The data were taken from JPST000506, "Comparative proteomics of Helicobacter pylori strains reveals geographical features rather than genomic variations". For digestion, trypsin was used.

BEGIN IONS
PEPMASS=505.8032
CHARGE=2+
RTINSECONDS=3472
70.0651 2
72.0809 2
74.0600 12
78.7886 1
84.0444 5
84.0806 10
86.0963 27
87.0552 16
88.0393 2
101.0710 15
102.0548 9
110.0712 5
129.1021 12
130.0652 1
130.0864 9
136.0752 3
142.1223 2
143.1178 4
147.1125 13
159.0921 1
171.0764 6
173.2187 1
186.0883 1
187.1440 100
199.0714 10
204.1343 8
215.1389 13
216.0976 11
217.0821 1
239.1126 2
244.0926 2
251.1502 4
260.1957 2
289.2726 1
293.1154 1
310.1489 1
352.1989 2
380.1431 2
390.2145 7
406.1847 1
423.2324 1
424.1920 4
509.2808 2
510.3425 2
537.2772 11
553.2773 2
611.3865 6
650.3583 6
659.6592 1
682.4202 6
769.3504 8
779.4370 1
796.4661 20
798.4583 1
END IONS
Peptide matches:
- TLNATHLIK: 0.99
Calculated monoisotopic mass: 1009.5920 Da
Share of listed intensity explained: 67%
Backbone bonds with an ion: 6 of 8
Measured neutral mass: 1009.592 Da
Order not shown by the fragments: T1-L2, H6-L7
Peak annotations:
a1 74.06
imm. K-NH3 84.08
imm. L/I 86.10
imm. N 87.06
imm. H 110.07
y1-H2O 129.10
y1-NH3 130.09
y1 147.11
NA internal 186.09
a2 187.14
b2 215.14
TH internal 239.11
HL internal 251.15
y2 260.20
ATH internal 310.15
THL internal 352.20
ATHL internal 423.23
NATH internal 424.19
y4 510.34
y5 611.39
y6 682.42
y7-NH3 779.44
y7 796.47